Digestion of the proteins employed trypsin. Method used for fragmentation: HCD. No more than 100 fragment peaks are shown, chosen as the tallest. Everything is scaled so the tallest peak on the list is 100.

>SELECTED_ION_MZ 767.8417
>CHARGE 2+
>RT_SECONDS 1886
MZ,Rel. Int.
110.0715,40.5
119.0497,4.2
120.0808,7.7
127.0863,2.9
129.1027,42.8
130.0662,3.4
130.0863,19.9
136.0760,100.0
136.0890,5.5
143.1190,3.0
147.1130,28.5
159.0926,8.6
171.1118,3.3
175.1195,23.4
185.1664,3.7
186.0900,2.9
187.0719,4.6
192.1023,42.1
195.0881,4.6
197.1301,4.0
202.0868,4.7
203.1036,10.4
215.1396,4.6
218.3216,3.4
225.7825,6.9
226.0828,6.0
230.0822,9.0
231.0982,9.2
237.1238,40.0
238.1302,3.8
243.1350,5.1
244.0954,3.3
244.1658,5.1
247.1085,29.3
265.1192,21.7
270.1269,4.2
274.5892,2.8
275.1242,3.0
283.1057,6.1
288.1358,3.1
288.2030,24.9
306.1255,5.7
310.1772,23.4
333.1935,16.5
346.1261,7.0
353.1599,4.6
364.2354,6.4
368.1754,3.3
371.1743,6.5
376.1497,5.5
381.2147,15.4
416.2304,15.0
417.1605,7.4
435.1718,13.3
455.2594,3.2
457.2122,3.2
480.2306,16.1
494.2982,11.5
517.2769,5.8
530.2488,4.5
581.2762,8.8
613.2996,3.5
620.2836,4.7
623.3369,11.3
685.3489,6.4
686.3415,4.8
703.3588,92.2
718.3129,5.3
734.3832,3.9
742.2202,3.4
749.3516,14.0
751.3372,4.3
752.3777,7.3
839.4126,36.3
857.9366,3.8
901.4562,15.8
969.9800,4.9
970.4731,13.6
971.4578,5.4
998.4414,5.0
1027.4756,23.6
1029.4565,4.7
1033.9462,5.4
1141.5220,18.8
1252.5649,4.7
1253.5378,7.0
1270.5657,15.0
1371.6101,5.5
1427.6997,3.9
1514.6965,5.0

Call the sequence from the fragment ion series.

Precursor m/z 767.8417, charge 2+, neutral mass 1533.669 Da.

From the C-terminus, the y series, with water plus one proton (19.018) as its origin:
y1 147.1130: +128.0952 = K
y2 310.1772: +163.0642 = Y
y3 381.2147: +71.0375 = A
y4 494.2982: +113.0835 = L/I
y5 623.3369: +129.0387 = E
y6 752.3777: +129.0408 = E
y7 839.4126: +87.0349 = S
y9 1027.4756: +188.0630 = maybe G + M, or S + T; order not shown
y10 1141.5220: +114.0464 = N
y11 1270.5657: +129.0437 = E
y12 1371.6101: +101.0444 = T
Beyond the last y ion, up to the whole peptide (MH+): 163.07 = Y

The steps fix YTEN[188.0630]SEELAYK, where a mass stands for residues that they leave open. Each L may be isoleucine.

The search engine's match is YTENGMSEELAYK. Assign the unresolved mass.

The gap of 188.0630 is GM, calculated 188.062.
Total: 1533.666 Da calculated, 1533.669 Da from the precursor.

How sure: 99%
Fragment ions: 147.1130 y(1); 310.1772 y(2); 381.2147 y(3); 494.2982 y(4); 623.3369 y(5); 752.3777 y(6); 839.4126 y(7); 1027.4756 y(9); 1141.5220 y(10); 1270.5657 y(11); 1371.6101 y(12); 265.1192 b(2); 129.1027 y(1)-H2O; 130.0863 y(1)-NH3; 1252.5649 y(11)-H2O; 1253.5378 y(11)-NH3; 247.1085 b(2)-H2O; 376.1497 b(3)-H2O; 237.1238 a(2); 203.1036 int TE-CO; 215.1396 int EL-CO; 226.0828 int EN-H2O; 231.0982 int TE; 243.1350 int EL; 244.0954 int EN; 346.1261 int SEE; 136.0760 immonium Y